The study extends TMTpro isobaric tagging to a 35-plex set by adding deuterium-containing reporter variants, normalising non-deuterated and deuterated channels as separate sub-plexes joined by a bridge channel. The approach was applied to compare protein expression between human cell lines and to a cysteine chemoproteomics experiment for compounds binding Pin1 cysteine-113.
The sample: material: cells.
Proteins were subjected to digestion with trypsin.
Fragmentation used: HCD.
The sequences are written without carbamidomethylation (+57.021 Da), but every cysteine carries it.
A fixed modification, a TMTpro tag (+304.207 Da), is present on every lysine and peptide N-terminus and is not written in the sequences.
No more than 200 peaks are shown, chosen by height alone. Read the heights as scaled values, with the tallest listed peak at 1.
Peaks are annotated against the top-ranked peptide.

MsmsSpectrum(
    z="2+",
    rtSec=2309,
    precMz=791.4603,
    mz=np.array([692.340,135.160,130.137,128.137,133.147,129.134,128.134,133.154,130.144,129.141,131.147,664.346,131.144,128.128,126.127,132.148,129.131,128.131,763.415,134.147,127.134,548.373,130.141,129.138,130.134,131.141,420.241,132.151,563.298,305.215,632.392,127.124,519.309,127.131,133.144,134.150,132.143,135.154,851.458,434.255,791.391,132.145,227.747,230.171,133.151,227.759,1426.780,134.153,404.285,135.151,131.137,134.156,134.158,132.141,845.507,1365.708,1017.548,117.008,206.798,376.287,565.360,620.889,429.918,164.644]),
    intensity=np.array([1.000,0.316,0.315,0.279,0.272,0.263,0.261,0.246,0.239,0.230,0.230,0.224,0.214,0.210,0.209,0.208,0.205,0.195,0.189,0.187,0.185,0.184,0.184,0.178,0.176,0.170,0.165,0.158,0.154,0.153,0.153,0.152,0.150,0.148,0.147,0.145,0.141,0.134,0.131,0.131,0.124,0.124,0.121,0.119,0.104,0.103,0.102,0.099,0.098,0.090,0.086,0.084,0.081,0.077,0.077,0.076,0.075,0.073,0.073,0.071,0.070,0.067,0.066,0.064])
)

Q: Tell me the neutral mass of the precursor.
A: The expression (m/z − 1.00728) × 2 evaluates to 1580.906 Da.

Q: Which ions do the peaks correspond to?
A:
  565.360 y2
  851.458 y5
  420.241 b1
  519.309 b2
  632.392 b3
  845.507 b5
  1017.548 b7
  305.215 intact tag
  126.127 tag reporter
  127.124 tag reporter
  127.131 tag reporter
  127.134 tag reporter
  128.128 tag reporter
  128.131 tag reporter
  128.134 tag reporter
  128.137 tag reporter
  129.131 tag reporter
  129.134 tag reporter
  129.138 tag reporter
  129.141 tag reporter
  130.134 tag reporter
  130.137 tag reporter
  130.141 tag reporter
  130.144 tag reporter
  131.137 tag reporter
  131.141 tag reporter
  131.144 tag reporter
  131.147 tag reporter
  132.141 tag reporter
  132.143 tag reporter
  132.145 tag reporter
  132.148 tag reporter
  132.151 tag reporter
  133.144 tag reporter
  133.147 tag reporter
  133.151 tag reporter
  133.154 tag reporter
  134.147 tag reporter
  134.150 tag reporter
  134.153 tag reporter
  134.156 tag reporter
  134.158 tag reporter
  135.151 tag reporter
  135.154 tag reporter
  135.160 tag reporter

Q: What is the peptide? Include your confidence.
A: DVLVNGDNK, 99%

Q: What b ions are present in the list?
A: b1, b2, b3, b5 and b7.

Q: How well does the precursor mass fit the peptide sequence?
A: Since the calculated m/z is 791.4582, the error works out to +2.6 ppm.

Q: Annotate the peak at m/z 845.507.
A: Ion: b5. m/z: 845.507. Corresponds to the first 5 residues (DVLVN), charge 1+.

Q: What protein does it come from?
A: Serine/threonine-protein kinase MRCK alpha (CDC42BPA, Q5VT25), residues 127 to 135.